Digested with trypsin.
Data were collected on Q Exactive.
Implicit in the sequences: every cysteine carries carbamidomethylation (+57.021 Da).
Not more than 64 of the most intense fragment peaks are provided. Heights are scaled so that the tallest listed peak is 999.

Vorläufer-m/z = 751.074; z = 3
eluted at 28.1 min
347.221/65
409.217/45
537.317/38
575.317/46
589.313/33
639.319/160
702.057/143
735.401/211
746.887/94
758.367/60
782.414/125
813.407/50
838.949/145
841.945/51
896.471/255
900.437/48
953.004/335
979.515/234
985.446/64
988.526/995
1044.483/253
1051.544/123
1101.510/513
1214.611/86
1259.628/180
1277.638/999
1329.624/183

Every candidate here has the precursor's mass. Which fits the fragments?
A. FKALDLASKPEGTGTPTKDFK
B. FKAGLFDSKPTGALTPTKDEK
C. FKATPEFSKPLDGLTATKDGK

Answer: A

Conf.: 99%
Matched peaks:
ion	m/z
b5	575.317
y12²⁺	639.319
y6	735.401
y14²⁺	746.887
y15²⁺	782.414
y16²⁺	838.949
y17²⁺	896.471
y18²⁺	953.004
b19²⁺	979.515
y19²⁺	988.526
y10	1051.544
y12-H2O	1259.628
y12	1277.638